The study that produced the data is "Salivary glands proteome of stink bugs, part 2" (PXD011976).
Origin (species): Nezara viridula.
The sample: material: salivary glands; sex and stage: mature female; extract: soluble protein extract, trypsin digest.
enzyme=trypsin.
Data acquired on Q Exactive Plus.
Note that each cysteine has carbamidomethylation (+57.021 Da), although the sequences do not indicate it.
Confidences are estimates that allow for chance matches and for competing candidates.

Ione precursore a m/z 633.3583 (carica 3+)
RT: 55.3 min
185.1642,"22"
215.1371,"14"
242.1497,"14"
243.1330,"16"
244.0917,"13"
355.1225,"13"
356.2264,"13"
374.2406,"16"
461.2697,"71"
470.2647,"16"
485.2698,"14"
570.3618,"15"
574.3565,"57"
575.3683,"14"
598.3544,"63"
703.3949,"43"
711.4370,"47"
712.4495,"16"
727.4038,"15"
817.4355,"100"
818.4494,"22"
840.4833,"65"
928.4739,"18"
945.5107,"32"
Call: KENLIIELQNEISNLK
Confidence: firm, 99%
Modified residues: none
Elemental formula: C83H144N22O28
Calculated mass: 1897.0520 Da
Precursor error: +0.5 ppm
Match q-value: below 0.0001
Peak assignments: internal-IE-CO 215.14; internal-LQ 242.15; internal-IE 243.13; internal-EN 244.09; b6^2+ 356.23; y3 374.24; y4 461.27; b4 485.27; a5 570.36; y5 574.36; b5 598.35; y6 703.39; b6 711.44; y7 817.44; b7 840.48; y8-NH3 928.47; y8 945.51